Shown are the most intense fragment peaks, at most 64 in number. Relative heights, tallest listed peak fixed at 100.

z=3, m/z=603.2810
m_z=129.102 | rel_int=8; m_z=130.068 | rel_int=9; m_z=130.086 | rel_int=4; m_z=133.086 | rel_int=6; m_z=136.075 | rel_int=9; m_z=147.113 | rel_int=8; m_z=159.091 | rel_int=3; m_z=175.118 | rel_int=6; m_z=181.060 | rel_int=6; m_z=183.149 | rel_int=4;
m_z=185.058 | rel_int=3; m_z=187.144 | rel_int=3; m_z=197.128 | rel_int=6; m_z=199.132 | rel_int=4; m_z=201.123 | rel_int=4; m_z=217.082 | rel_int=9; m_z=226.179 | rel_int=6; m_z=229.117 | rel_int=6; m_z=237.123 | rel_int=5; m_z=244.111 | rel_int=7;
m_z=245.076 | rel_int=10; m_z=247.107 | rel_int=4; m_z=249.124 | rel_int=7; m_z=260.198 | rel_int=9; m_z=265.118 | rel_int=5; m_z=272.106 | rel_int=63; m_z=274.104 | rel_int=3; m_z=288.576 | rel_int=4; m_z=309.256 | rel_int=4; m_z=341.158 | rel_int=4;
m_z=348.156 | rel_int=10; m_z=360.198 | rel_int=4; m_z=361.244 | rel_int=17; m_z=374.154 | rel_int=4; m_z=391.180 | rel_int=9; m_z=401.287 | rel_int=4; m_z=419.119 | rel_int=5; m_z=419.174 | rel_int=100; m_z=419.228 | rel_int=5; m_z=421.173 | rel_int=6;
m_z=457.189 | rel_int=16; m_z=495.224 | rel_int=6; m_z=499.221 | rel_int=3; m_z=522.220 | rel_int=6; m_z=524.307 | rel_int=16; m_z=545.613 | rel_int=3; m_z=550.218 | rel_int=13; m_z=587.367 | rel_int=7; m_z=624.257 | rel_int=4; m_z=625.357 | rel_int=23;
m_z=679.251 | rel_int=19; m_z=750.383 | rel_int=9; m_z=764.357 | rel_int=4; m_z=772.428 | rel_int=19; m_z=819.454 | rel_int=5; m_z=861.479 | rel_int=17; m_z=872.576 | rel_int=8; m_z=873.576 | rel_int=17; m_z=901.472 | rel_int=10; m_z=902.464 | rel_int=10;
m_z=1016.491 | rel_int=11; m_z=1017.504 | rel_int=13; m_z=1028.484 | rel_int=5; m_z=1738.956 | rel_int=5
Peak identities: b3 = 419.174 | b2 = 272.106 | y5 = 625.357 | b5 = 679.251 | y6 = 772.428 | y3 = 361.244 | y4 = 524.307 | b4 = 550.218 | y8 = 1016.491 | y7 = 901.472 | int(DE) = 245.076 | immonium Y = 136.075 | y2 = 260.198 | a1 = 130.068 | a3 = 391.180 | int(DE-CO) = 217.082 | y1 = 147.113 | y1-H2O = 129.102 | a2 = 244.111 | int(FT) = 249.124 | int(ID) = 229.117 | a4 = 522.220 | int(TY) = 265.118 | int(TY-CO) = 237.123 | y1-NH3 = 130.086 | int(ID-CO) = 201.123 | int(TY-H2O) = 247.107
Top candidate: (+26)-MNFMEIDEFTYTLK
Confidence: fairly confident
Competing matches: none
Mods: an acetaldehyde adduct on the N-terminus
Theoretical neutral mass: 1806.8208 Da
Cleavages seen: 12 of 13
Species: Drosophila melanogaster
Stretches of unproven order: M1-N2

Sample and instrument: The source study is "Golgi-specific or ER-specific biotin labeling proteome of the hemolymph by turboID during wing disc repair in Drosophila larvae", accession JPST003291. This sample is of Drosophila melanogaster origin. Conditions of this sample: material: larval hemolymph; genotype: fat body Mgat2-V5-TurboID (Golgi-targeted); treatment: wing disc ablation. For digestion, trypsin was used. Precursors were fragmented using HCD; instrument: Q Exactive.